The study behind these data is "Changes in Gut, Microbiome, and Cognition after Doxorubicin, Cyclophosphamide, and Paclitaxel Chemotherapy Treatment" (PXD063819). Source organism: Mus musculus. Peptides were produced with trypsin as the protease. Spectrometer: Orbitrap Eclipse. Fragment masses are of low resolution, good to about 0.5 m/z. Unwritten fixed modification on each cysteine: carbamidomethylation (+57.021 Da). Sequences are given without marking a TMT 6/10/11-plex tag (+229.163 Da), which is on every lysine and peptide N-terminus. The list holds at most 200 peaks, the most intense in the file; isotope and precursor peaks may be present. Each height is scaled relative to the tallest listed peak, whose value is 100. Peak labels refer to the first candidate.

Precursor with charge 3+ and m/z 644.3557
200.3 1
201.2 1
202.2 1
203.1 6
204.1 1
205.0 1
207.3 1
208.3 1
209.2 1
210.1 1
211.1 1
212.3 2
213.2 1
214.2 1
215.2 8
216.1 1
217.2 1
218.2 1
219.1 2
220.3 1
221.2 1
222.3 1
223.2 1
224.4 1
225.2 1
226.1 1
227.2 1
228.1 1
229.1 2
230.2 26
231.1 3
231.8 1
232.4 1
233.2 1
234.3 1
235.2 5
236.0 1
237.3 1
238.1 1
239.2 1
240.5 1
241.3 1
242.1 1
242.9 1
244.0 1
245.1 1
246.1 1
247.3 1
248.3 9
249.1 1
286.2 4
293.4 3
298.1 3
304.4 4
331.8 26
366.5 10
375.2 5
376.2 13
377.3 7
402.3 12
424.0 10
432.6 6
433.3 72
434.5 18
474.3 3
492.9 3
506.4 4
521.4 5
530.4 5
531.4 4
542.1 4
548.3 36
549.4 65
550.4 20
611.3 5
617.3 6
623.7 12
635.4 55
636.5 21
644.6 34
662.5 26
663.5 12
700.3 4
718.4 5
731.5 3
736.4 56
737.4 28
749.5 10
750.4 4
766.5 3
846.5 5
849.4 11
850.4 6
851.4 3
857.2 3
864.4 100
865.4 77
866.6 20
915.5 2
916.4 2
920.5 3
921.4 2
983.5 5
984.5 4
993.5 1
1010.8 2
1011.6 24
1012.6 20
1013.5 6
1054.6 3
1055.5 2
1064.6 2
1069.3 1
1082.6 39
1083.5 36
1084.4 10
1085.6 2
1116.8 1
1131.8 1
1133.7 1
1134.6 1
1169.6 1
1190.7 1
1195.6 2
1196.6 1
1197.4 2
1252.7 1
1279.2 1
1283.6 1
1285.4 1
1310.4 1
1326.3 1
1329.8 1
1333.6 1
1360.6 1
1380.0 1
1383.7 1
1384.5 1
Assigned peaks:
m/z 376.2: y1
m/z 433.3: y2
m/z 548.3: y3
m/z 635.4: y4
m/z 736.4: y5
m/z 849.4: y6
m/z 920.5: y7
m/z 402.3: b2
m/z 549.4: b3
m/z 662.5: b4
m/z 331.8: b4^2+
m/z 749.5: b5
m/z 864.4: b6
m/z 1011.6: b7
m/z 506.4: b7^2+
m/z 1082.6: b8
m/z 530.4: y3-H2O
m/z 617.3: y4-H2O
m/z 718.4: y5-H2O
m/z 731.5: b5-H2O
m/z 846.5: b6-H2O
m/z 521.4: a3
m/z 434.5: y2 isotope
m/z 550.4: b3 isotope
m/z 636.5: y4 isotope
m/z 663.5: b4 isotope
m/z 737.4: y5 isotope
m/z 750.4: b5 isotope
m/z 850.4: y6 isotope
m/z 1012.6: b7 isotope
Best candidate: TAFISDFAITSDGK
Estimated confidence: 0.99
Elemental formula: C82[13C]8H141N17[15N]2O27; Calculated monoisotopic mass: 1930.0453 Da; Mass error: -0.0 ppm; Share of listed intensity explained: 64%; Backbone bonds with an ion: 12 of 13; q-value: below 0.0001; Organism: Mus musculus; Measured neutral mass: 1930.045 Da; Order not fixed by the main ion series: T1-A2